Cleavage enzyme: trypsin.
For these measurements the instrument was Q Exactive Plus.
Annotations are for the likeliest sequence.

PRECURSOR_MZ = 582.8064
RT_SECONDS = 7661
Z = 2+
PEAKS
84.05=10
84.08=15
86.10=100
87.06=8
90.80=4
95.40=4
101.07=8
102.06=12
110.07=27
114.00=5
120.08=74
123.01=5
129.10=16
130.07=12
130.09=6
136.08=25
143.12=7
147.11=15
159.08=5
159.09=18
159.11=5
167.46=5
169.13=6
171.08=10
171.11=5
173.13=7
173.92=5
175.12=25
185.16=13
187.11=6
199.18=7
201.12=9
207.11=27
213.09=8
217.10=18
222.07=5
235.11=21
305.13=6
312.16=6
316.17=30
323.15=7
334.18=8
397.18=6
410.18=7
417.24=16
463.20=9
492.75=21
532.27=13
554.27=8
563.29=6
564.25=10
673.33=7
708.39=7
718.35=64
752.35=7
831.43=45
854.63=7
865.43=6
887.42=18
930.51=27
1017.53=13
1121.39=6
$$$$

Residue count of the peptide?
9 residues in total.

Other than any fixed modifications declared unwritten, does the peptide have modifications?
The answer is no.

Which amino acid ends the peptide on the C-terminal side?
R (arginine).

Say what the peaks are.
immonium E-H2O (84.05); immonium L/I (86.10); immonium E (102.06); immonium F (120.08); immonium W (159.09); y(1) (175.12); a(2) (207.11); b(2)-H2O (217.10); b(2) (235.11); b(3)-H2O (316.17); b(3) (334.18); y(3) (417.24); y(4) (532.27); y(5) (718.35); y(6) (831.43); y(7) (930.51); y(8) (1017.53)

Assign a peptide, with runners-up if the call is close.
FSVIWDLER [confident, 99%]

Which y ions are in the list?
y1, y3, y4, y5, y6, y7 and y8.